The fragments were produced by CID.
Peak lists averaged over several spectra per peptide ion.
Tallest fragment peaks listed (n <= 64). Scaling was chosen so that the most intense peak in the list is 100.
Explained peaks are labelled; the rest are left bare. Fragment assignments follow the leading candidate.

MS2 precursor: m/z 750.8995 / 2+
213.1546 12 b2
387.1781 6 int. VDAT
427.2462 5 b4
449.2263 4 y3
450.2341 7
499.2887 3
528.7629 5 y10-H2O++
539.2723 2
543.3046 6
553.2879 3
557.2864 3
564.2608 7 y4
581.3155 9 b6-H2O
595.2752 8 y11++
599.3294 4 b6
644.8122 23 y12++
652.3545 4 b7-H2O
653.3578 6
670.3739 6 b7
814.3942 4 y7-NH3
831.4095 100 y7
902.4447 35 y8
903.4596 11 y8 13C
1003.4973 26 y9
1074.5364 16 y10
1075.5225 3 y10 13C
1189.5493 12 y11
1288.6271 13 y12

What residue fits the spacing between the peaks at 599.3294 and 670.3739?
The spacing comes out at 71.0445. That corresponds to alanine (A), residue mass 71.0371.

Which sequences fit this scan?
VIVDATAPGLDHHR
Probability: 99%
Also possible: n/a

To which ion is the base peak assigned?
Identity of m/z 831.4095: y7 - the last 7 residues (PGLDHHR), charge 1+.

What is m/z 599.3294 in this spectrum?
Peak at m/z 599.3294, assigned b6: the first 6 residues (VIVDAT), charge 1+.